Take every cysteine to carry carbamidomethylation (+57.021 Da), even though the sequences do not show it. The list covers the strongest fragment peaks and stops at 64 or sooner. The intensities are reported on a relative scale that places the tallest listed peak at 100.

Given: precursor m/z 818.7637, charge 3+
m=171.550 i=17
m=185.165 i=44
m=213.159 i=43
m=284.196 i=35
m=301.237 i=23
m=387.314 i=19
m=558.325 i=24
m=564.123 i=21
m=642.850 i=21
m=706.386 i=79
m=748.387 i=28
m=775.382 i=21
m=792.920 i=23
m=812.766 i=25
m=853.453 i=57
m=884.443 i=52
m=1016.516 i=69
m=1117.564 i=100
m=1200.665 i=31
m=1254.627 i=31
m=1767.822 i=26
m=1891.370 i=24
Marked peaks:
mz,ion
706.386,y6+
853.453,y7+ +F
1016.516,y8+ +Y
1117.564,y9+ +T
1254.627,y10+ +H
884.443,y15++
213.159,b2+ +VL
284.196,b3+ +A
1200.665,b12+
185.165,a2+
812.766,precursor-H2O+++
ID: VLAFGAKPDSTLHTYFPSFLSR
Confidence in the match: probable, 90%
Modifications: none
Elemental formula: C116H172N28O31
Error: -2.1 ppm
Share of listed intensity explained: 70%
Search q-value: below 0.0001
Source protein: Transmembrane protein 214 (TMEM214, Q6NUQ4)
Residues: 351-372
Protein's organism: Homo sapiens

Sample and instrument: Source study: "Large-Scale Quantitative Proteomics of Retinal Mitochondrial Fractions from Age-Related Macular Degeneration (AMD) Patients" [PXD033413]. The sample was sourced from Homo sapiens. Sample details: material: retinal pigment epithelium, organelle-enriched fraction; clinical group: no AMD (Minnesota Grading System stage 1). Cleavage enzyme: trypsin. Tandem mass spectra were obtained on Orbitrap Fusion Lumos.